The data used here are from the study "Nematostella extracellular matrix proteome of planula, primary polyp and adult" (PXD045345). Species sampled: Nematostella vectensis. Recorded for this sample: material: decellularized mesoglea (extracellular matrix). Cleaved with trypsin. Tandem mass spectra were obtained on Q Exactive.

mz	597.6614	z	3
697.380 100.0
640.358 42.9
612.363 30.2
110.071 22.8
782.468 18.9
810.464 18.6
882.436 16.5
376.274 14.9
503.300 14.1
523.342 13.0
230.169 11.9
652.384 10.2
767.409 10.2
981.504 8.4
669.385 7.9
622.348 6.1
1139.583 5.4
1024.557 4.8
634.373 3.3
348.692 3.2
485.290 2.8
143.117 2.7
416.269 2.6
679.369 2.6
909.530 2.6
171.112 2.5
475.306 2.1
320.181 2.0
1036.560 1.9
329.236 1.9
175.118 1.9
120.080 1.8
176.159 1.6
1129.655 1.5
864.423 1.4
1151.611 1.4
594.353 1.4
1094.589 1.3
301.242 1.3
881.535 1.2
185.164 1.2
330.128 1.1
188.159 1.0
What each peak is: {"y1": 376.27, "y2": 523.34, "y3": 652.38, "y4": 767.41, "y5": 882.44, "y6": 981.50, "y7": 1094.59, "y8": 1151.61, "b1": 329.24, "b2": 416.27, "b3": 503.30, "b4": 640.36, "b5": 697.38, "b6": 810.46, "b7": 909.53, "b8": 1024.56, "b9": 1139.58, "y3-H2O": 634.37, "y5-H2O": 864.42, "b3-H2O": 485.29, "b4-H2O": 622.35, "b5-H2O": 679.37, "a1": 301.24, "a3": 475.31, "a4": 612.36, "a5": 669.39, "a6": 782.47, "a7": 881.54, "int. GL-CO": 143.12, "int. GL": 171.11, "int. VDD": 330.13, "imm H": 110.07, "imm F": 120.08, "cleaved tag": 230.17}
Likeliest peptide: (tmt)-VSSHGLVDDEFK(tmt) - very strong, 99%
Mods: a TMT 6/10/11-plex tag on the N-terminus and a TMT 6/10/11-plex tag on K12 | Elemental formula: C74[13C]8H129N17[15N]2O25 | Calculated mass: 1789.9616 Da | Backbone bonds with an ion: 11 of 11 | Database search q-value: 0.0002 | From protein: UspA domain-containing protein (NEMVEDRAFT_v1g236573, A7RRQ2) | Position in protein: 55-66 | Species: Nematostella vectensis | Precursor neutral mass: 1789.962 Da | Residues the ladder does not order: none